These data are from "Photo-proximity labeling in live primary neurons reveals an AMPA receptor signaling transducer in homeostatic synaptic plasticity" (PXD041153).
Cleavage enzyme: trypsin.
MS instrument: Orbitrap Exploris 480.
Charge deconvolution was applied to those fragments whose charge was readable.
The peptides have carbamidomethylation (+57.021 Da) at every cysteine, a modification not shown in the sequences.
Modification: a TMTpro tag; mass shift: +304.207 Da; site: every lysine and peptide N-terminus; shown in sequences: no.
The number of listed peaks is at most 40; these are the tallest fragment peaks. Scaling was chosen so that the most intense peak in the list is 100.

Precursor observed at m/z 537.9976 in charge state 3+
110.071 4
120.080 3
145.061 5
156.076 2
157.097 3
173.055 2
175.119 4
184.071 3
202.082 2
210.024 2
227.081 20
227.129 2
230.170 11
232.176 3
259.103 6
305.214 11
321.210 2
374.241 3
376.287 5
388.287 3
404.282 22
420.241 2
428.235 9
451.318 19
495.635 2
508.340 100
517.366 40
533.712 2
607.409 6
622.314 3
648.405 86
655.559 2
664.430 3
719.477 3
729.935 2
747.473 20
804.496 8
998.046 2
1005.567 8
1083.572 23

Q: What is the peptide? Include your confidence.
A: VIMVGSGGVGK
Estimated confidence: 99%

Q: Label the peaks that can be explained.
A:
y1 451.318
y2 508.340
y3 607.409
y4 664.430
b1 404.282
b2 517.366
b3 648.405
b4 747.473
b5 804.496
b8 1005.567
a1 376.287
a4 719.477
GS internal 145.061
VG internal 157.097
GSG-H2O internal 184.071
GSG internal 202.082
GSGG internal 259.103
tag ion 305.214

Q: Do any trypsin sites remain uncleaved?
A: Zero missed sites.